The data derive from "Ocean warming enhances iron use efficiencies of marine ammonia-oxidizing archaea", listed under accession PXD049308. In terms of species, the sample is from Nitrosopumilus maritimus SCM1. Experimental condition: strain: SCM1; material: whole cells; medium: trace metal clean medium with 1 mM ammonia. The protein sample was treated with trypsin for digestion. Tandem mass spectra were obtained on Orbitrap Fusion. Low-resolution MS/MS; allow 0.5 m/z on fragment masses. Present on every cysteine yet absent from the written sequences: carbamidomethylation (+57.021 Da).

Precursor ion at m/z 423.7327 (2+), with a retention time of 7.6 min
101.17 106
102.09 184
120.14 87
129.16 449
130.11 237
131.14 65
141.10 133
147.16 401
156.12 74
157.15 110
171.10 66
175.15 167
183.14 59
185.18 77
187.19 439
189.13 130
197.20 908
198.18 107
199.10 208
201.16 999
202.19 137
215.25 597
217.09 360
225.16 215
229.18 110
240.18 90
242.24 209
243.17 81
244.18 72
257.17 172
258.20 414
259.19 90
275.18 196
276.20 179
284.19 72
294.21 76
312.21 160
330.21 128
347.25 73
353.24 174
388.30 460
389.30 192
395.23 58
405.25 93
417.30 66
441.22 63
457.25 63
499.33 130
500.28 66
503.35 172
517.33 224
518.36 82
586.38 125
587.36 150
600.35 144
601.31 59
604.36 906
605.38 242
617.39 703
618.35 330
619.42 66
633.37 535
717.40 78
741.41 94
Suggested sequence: ELSELQK
How sure: likely, 80%
Not ruled out: EISQLEK, long shot, 10%
The evidence is split between these peptides.
Precursor neutral mass: 845.451 Da
Identified fragments for the leading candidate:
| m/z | ion |
|---|---|
| 147.16 | y_1 |
| 275.18 | y_2 |
| 388.30 | y_3 |
| 517.33 | y_4 |
| 604.36 | y_5 |
| 717.40 | y_6 |
| 243.17 | b_2 |
| 330.21 | b_3 |
| 129.16 | y_1-H2O |
| 257.17 | y_2-H2O |
| 258.20 | y_2-NH3 |
| 499.33 | y_4-H2O |
| 586.38 | y_5-H2O |
| 587.36 | y_5-NH3 |
| 225.16 | b_2-H2O |
| 312.21 | b_3-H2O |
| 441.22 | b_4-H2O |
| 102.09 | a_1 |
| 215.25 | a_2 |
| 518.36 | y_4 isotope |
| 605.38 | y_5 isotope |